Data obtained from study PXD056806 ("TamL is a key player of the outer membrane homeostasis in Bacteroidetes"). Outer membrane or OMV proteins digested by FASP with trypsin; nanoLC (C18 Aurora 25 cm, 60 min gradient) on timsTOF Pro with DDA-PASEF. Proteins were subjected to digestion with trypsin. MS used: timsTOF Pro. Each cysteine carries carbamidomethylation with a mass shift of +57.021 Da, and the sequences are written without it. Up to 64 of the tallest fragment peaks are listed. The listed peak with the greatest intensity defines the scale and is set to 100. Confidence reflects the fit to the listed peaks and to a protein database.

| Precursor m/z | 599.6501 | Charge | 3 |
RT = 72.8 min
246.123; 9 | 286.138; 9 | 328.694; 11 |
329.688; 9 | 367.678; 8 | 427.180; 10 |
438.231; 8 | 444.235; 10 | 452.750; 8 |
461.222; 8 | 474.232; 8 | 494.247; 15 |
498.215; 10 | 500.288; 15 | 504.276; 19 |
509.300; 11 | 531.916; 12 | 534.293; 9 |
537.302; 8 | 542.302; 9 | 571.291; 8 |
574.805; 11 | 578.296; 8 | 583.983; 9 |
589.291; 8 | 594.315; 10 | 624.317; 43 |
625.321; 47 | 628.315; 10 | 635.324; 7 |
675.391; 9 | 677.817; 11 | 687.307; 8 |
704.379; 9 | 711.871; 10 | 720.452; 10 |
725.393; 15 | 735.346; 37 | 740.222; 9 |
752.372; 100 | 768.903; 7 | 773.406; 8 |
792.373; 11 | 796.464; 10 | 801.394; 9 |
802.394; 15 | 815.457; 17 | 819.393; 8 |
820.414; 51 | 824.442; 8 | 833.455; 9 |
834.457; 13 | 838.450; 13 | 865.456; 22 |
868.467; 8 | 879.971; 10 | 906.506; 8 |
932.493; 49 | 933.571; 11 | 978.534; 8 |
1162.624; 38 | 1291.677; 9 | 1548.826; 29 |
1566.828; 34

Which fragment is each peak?
438.231 [y3 +QYK] | 624.317 [y4 +W] | 752.372 [y5 +Q] | 865.456 [y6 +L] | 978.534 [y7 +L] | 1162.624 [y9 +PS] | 1291.677 [y10 +E] | 1566.828 [y12 +FK] | 833.455 [y13++ +V] | 635.324 [b5] | 819.393 [b7 +PS] | 932.493 [b8 +L] | 735.346 [y5-NH3] | 1548.826 [y12-H2O] | 824.442 [y13-H2O++] | 801.394 [b7-H2O] | 802.394 [b7-NH3] | 725.393 [int PSLLQW]

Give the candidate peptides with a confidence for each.
MVFKEPSLLQWQYK
Chance of being right: 0.99

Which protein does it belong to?
Outer membrane lipoprotein carrier protein (SAMN05444388_101862, A0A1M5HHD4), residues 68 to 81.